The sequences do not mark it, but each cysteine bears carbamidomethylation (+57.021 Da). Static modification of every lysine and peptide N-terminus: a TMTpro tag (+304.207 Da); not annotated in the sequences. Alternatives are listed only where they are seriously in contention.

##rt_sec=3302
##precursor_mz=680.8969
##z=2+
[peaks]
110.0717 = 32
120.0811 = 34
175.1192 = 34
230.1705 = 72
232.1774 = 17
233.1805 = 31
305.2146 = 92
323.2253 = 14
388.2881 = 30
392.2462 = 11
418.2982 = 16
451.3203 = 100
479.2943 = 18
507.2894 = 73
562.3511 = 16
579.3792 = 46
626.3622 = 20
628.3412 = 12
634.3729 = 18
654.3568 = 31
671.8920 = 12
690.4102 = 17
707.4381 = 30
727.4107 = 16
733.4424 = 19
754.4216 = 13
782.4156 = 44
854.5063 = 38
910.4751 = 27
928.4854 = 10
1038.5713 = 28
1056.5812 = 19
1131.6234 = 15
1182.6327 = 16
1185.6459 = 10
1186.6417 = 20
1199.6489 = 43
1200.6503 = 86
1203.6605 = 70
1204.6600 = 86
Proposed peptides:
1. SIEVPLNER (fairly confident, 90%)
Calculated mass: 1359.7683 Da; Matched intensity: 16%; Bond coverage: 4 of 8; Taxon: Homo sapiens; Stretches of unproven order: I2-E3, P5-E8
Ions assigned:
  175.1192 y1
  628.3412 y5
  727.4107 y6
  392.2462 b1
  634.3729 b3
  733.4424 b4
  671.8920 parent-H2O 2+
  305.2146 whole tag

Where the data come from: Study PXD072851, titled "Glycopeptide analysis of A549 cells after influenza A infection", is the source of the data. The sample: organism: Homo sapiens; influenza A virus; strain: A549; material: cells; fraction: F14. The digestion used trypsin. Which fragmentation method? HCD.